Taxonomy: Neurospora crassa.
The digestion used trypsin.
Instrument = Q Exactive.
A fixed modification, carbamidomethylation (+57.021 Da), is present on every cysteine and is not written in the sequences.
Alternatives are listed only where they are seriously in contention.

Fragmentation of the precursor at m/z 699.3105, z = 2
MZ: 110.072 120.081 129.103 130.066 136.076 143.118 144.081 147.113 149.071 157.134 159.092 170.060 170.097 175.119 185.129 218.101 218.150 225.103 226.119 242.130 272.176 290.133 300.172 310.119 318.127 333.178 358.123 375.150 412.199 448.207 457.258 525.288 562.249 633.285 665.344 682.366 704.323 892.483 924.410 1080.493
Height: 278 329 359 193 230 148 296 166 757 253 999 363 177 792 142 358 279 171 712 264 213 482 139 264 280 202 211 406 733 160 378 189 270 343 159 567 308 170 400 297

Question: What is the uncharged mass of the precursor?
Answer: Mass (neutral) 1396.606 Da, computed as (m/z − 1.00728) × 2.

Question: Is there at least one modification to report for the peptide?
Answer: No, nothing to report.

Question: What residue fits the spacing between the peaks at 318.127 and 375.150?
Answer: Peak-to-peak difference 57.023; matches glycine (G), residue mass 57.021.

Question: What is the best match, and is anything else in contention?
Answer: WMGVGYAANDDAK - 0.99

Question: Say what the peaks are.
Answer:
129.103: y1-H2O
136.076: imm(Y)
147.113: y1
159.092: imm(W)
218.150: y2
290.133: a2
318.127: b2
333.178: y3
375.150: b3
448.207: y4
562.249: y5
633.285: y6
704.323: y7
924.410: y9
1080.493: y11

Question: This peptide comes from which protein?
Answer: 1,3-beta-glucanosyltransferase (gel-3, Q1K677), residues 192 to 204.

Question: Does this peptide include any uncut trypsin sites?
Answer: The peptide contains none.

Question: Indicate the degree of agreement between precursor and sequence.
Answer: That is an error of -1.2 ppm, since the calculated m/z is 699.3114.